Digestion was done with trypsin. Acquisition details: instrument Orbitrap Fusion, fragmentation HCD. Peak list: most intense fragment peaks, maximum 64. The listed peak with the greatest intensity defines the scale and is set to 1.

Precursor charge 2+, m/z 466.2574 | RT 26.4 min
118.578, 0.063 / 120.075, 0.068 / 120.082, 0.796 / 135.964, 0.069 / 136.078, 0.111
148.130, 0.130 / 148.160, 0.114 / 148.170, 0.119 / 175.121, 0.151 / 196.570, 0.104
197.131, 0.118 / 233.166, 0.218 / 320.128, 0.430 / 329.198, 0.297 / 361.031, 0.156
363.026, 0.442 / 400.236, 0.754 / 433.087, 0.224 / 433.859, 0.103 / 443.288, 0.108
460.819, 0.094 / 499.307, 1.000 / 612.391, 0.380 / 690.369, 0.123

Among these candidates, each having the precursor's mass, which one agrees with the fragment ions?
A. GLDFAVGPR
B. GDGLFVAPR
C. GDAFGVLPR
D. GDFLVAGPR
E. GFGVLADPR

D = GDFLVAGPR. The b and y ions that match come to 3 for A, 1 for B, 1 for C, 6 for D and 1 for E.

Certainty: secure, 99%
Fragment annotation:
| m/z | ion |
|---|---|
| 120.08 | Imm-F |
| 175.12 | y1 |
| 320.13 | b3 |
| 329.20 | y3 |
| 400.24 | y4 |
| 499.31 | y5 |
| 612.39 | y6 |